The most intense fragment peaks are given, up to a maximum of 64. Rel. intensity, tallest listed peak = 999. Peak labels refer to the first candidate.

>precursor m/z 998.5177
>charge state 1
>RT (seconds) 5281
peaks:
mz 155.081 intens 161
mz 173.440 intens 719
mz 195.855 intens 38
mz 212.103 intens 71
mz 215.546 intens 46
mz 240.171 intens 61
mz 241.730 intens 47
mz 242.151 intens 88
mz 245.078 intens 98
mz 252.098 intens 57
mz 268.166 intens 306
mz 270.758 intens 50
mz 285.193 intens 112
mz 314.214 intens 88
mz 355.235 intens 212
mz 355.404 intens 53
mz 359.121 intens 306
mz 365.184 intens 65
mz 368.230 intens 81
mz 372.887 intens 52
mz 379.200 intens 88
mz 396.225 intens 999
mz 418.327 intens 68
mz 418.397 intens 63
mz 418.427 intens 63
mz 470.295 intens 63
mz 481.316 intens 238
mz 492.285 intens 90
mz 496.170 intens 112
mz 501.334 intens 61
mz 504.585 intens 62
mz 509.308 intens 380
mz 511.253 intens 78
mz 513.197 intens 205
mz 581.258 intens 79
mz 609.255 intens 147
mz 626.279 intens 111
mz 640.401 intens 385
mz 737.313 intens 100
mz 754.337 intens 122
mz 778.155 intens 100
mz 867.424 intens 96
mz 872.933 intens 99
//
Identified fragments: 396.225 = internal PGLQ | 640.401 = y6 | 509.308 = internal PGLQL | 359.121 = b3 | 268.166 = internal PGL | 355.235 = y3-H2O | 513.197 = b5 | 609.255 = b6-NH3 | 754.337 = b7 | 496.170 = b5-NH3 | 626.279 = b6 | 737.313 = b7-NH3 | 245.078 = b2 | 867.424 = b8
Hits:
- DENPGLQLI	0.99
Formula: C43H71N11O16
Error: +2.4 ppm
Intensity explained: 55%
Cleavages seen: 6 of 8
Precursor neutral mass: 997.510 Da

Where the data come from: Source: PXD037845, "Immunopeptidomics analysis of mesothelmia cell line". The sample material stems from Homo sapiens. Sample preparation did not include digestion with a protease. The instrument was Orbitrap Fusion.